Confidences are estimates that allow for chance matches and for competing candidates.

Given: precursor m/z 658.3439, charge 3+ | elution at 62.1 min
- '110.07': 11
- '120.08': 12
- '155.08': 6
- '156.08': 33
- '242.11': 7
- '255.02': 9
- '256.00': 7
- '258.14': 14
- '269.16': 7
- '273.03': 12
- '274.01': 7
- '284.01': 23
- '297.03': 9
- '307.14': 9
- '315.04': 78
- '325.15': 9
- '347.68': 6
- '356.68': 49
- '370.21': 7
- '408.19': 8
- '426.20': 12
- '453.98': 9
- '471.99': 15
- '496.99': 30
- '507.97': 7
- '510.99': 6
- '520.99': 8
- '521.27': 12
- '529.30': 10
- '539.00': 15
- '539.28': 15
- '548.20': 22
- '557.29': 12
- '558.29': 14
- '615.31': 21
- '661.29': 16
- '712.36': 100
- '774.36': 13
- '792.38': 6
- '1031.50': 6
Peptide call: ESSFDIILSGLVPGSTTLH [very likely, 90%]
PTMs: none; Calculated monoisotopic mass: 1972.0153 Da; Mass error: -2.8 ppm; Intensity explained: 54%; Protein's organism: Homo sapiens
Assignments: 110.07 [immonium H]; 120.08 [immonium F]; 155.08 [PG internal]; 156.08 [y1+]; 242.11 [PGS internal]; 258.14 [LSG internal]; 269.16 [y2+]; 347.68 [y7-H2O++]; 356.68 [y7++]; 370.21 [y3+]; 548.20 [b5-H2O+]; 557.29 [PGSTTL internal]; 558.29 [y5+]; 615.31 [y6+]; 661.29 [b6-H2O+]; 712.36 [y7+]; 774.36 [b7-H2O+]; 792.38 [b7+]; 1031.50 [b10-H2O+]

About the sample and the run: Species: Homo sapiens. How were the ions fragmented? By HCD.